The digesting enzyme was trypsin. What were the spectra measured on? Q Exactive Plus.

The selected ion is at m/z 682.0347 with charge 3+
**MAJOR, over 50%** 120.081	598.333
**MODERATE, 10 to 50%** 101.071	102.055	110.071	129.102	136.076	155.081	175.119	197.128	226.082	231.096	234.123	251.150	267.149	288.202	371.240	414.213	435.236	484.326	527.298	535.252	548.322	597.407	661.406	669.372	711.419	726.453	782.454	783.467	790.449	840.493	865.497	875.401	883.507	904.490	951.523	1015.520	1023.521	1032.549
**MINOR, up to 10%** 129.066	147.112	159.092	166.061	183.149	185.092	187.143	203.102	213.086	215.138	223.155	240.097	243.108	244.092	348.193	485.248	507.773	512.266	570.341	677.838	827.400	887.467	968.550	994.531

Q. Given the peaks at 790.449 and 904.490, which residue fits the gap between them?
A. Observed difference: 114.041. Matching residue: asparagine (N). Residue mass: 114.043.

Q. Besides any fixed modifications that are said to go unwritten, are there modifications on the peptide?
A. Yes, it is modified: oxidation on M15.

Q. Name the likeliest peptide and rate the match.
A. LHYLAIATEQNELIM[+15.9949]LR (confidence 0.99)

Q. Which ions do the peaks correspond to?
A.
101.071: imm. Q
102.055: imm. E
110.071: imm. H
136.076: imm. Y
175.119: y1
203.102: int TE-CO
213.086: int TE-H2O
223.155: a2
226.082: int NE-H2O
231.096: int TE
243.108: int QN
244.092: int NE
251.150: b2
288.202: y2
348.193: int YLA
371.240: y3-CH4SO
414.213: b3
435.236: y3
484.326: y4-CH4SO
485.248: int HYLA
507.773: y8-H2O++
527.298: b4
548.322: y4
570.341: a5
597.407: y5-CH4SO
598.333: b5
661.406: y5
711.419: b6
726.453: y6-CH4SO
782.454: b7
790.449: y6
840.493: y7-CH4SO
865.497: b8-H2O
883.507: b8
887.467: y7-NH3
904.490: y7
968.550: y8-CH4SO
994.531: b9-H2O
1015.520: y8-NH3
1032.549: y8